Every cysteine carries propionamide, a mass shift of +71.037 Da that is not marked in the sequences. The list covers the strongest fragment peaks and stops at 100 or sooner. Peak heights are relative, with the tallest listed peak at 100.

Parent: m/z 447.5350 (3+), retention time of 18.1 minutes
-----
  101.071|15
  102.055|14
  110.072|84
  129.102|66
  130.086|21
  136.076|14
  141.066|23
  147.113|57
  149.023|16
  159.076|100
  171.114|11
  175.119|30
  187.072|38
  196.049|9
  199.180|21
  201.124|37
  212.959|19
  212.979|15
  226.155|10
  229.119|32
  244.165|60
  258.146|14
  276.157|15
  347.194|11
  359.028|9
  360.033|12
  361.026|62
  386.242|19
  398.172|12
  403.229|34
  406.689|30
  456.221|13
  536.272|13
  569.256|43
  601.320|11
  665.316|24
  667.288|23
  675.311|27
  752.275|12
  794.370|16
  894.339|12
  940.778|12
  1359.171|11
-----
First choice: DAQDVHCDAAPK (99%)
Elemental formula: C54H85N17O21S
Calculated monoisotopic mass: 1339.5827 Da
Matched intensity: 54%
Backbone bonds with an ion: 7 of 11
From protein: Biotinidase (BTD, A6QQ07)
Taxon: Bos taurus
Measured neutral mass: 1339.583 Da
Stretches of unproven order: D1-A2, Q3-D4, C7-D8
Fragment assignments:
immonium Q	101.071
immonium H	110.072
y1-H2O	129.102
y1-NH3	130.086
y1	147.113
a2	159.076
b2	187.072
y2-H2O	226.155
y2	244.165
y4	386.242
y7-NH3²⁺	398.172
y7²⁺	406.689
y8²⁺	456.221
y10-NH3²⁺	569.256
y6	675.311
y7-H2O	794.370

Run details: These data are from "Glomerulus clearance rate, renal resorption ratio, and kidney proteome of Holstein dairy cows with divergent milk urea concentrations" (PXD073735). The sample material stems from Bos taurus. The sample: strain: German Holstein; material: kidney cortex and medulla; medium: total mixed ration, 15% crude protein. Digestion protease: trypsin. The experiment used Q Exactive HF as its mass spectrometer.